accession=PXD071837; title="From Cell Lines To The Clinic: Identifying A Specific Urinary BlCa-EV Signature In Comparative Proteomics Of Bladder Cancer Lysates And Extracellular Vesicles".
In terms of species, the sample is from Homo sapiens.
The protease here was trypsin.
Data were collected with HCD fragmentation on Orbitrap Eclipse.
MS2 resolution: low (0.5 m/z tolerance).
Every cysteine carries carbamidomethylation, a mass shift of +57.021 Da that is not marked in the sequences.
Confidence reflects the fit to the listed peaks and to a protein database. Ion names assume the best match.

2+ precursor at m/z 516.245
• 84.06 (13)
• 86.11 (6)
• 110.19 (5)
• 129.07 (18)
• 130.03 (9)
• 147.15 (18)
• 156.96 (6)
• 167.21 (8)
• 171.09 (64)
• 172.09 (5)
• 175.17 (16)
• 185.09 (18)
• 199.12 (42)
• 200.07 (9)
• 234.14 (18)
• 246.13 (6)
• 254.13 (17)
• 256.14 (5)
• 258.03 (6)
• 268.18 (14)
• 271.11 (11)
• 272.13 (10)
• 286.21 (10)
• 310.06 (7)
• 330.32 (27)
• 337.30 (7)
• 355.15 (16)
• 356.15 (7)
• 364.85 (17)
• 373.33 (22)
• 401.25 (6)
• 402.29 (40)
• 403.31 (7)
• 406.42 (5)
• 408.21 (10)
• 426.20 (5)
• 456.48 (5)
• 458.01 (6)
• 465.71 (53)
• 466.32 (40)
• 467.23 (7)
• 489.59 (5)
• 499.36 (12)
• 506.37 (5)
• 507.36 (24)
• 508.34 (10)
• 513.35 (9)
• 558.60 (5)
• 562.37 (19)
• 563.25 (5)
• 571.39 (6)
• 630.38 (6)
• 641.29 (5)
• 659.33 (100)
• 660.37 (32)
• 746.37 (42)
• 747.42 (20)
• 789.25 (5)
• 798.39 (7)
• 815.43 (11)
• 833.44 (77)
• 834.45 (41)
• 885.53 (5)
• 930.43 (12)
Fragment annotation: y1 +K at 147.15, y2 +S at 234.14, y4 +PA at 402.29, y5 +C at 562.37, y6 +P at 659.33, y6++ at 330.32, y7 +S at 746.37, y8 +S at 833.44, y9 +P at 930.43, y9++ at 465.71, b2 +TP at 199.12, b3 +S at 286.21, b4 +S at 373.33, b6 +PC at 630.38, b8 +PA at 798.39, b9 +S at 885.53, y1-H2O at 129.07, y6-H2O at 641.29, y7-H2O++ at 364.85, y8-H2O at 815.43, y8-H2O++ at 408.21, b3-H2O at 268.18, b4-H2O at 355.15, a2 at 171.09, precursor-H2O++ at 507.36, y4 isotope at 403.31, y5 isotope at 563.25, y6 isotope at 660.37, y7 isotope at 747.42, y8 isotope at 834.45
Candidate: TPSSPCPASK [99%]
Chemical formula: C42H70N12O16S
Theoretical neutral mass: 1030.4753 Da
Intensity explained: 72%
Bonds covered: 8 of 9
Observed mass: 1030.475 Da
Order taken from the database: P7-A8